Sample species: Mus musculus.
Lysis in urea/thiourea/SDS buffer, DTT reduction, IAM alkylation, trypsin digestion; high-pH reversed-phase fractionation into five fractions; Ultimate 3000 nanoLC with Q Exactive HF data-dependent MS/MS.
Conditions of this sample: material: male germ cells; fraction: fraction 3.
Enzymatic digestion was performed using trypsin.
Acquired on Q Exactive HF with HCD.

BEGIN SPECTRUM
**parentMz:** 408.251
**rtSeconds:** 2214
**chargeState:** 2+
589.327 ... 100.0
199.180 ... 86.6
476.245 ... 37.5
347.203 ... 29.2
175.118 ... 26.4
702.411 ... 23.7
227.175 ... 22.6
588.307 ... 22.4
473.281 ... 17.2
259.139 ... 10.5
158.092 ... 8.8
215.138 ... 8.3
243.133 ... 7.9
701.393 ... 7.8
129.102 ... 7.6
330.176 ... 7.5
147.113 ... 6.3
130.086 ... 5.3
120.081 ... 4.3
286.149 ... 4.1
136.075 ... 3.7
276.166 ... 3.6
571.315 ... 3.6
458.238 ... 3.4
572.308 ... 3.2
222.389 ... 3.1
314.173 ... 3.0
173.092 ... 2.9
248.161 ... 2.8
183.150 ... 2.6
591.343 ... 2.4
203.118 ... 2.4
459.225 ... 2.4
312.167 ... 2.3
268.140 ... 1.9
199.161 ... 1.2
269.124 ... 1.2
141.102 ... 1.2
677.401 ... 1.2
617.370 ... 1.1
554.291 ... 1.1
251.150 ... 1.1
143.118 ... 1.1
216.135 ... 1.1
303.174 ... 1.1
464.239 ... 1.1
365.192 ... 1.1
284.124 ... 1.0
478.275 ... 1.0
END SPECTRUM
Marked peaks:
- 175.118: y1 +R
- 276.166: y2 +T
- 347.203: y3 +A
- 476.245: y4 +E
- 589.327: y5 +L
- 702.411: y6 +L
- 227.175: b2 +LL
- 158.092: y1-NH3
- 259.139: y2-NH3
- 330.176: y3-NH3
- 458.238: y4-H2O
- 571.315: y5-H2O
- 199.180: a2
- 173.092: int AT
- 215.138: int LE-CO
- 243.133: int LE
- 314.173: int LEA
Peptide call: LLLEATR
Estimated confidence: 0.99
Modifications: none; Molecular formula: C36H66N10O11; Calculated monoisotopic mass: 814.4913 Da; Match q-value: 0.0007; Protein: RNA-binding protein 28 (Rbm28, Q8CGC6); Species: Mus musculus; Measured neutral mass: 814.487 Da